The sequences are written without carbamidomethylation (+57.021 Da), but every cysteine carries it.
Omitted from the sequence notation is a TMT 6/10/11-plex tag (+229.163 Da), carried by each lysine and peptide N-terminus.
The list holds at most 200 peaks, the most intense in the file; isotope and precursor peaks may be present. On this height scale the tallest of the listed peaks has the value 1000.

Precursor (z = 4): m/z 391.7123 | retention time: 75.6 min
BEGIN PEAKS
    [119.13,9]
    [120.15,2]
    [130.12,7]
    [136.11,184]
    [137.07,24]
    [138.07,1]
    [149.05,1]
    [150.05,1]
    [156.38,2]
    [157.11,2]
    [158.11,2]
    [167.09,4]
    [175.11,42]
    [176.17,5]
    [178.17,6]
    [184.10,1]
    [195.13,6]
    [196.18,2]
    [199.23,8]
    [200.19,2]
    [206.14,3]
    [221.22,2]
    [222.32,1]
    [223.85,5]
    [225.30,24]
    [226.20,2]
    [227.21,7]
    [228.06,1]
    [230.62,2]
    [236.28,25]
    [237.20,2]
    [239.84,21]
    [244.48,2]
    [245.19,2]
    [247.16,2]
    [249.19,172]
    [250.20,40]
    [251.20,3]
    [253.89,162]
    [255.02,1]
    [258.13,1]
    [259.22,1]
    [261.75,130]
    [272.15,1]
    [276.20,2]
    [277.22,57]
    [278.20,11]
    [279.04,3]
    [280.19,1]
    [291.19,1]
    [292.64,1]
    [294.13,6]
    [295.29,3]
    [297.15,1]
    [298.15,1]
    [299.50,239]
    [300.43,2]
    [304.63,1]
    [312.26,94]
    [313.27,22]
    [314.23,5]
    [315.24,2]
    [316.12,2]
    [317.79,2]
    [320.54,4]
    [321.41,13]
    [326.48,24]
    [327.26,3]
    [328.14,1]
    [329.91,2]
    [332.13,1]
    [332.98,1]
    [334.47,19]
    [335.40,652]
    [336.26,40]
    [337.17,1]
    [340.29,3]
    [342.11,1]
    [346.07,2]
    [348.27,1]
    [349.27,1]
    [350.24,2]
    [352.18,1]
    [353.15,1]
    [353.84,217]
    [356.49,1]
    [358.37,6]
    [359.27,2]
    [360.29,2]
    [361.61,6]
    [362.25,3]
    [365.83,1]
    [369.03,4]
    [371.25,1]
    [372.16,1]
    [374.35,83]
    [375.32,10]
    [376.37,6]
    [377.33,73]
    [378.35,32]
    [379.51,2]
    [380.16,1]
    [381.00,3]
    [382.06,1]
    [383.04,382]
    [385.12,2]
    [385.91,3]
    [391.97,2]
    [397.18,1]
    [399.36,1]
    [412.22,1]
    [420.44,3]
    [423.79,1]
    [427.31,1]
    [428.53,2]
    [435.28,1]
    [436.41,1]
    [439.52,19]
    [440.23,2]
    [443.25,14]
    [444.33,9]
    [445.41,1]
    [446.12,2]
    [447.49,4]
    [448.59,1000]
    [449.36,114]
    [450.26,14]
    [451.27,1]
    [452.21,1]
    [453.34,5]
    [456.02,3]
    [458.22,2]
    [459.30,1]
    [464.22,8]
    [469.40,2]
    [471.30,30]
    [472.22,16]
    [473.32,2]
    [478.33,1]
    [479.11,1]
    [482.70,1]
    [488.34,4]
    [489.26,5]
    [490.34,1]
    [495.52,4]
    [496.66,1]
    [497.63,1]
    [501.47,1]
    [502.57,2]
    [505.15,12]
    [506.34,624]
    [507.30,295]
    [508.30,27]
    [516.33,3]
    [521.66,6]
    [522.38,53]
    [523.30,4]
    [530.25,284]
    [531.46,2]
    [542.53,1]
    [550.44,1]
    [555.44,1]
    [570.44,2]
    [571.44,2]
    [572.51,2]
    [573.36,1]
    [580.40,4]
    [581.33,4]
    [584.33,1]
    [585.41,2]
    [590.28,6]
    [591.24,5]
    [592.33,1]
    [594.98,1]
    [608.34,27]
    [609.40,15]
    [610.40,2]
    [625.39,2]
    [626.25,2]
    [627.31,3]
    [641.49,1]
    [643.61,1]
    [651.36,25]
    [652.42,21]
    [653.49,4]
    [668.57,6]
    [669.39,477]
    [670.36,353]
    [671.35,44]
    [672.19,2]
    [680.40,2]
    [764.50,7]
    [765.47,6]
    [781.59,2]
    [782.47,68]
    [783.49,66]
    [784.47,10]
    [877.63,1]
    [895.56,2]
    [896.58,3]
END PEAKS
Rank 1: FEYLLYGHHR, 99%
Calculated monoisotopic mass: 1562.8197 Da
Precursor error: +0.3 ppm
Intensity explained: 62%
Bond coverage: 8 of 9
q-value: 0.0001
From protein: Zinc finger and BTB domain-containing protein 14 (ZBTB14, O43829)
Protein's organism: Homo sapiens
Neutral mass: 1562.820 Da
Interpreted peaks: y1 at 175.11, y2 at 312.26, y3^2+ at 225.30, y5^2+ at 335.40, y6^3+ at 261.75, y7^3+ at 299.50, y8^3+ at 353.84, b1 at 377.33, b3-H2O at 651.36, y4^2+ or b2^2+ at 253.89, y7^2+ or b5^2+ at 448.59, y4 or b2 at 506.34, y8^2+ or b6^2+ at 530.25, y5 or b3 at 669.39, imm. Y at 136.11

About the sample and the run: Sampled organism(s): Homo sapiens. Recorded for this sample: run type: fraction series; strain: Jurkat; material: cells; health: T-cell acute lymphoblastic leukemia cell line; time: 4 hours; tmt channels: vehicle (DMSO) x3, ALV1 1 µM, ALV2 1 µM; fraction: 17. The protease used was trypsin. Acquisition: CID on Orbitrap Fusion Lumos. Expect fragment mass errors of up to 0.5 m/z.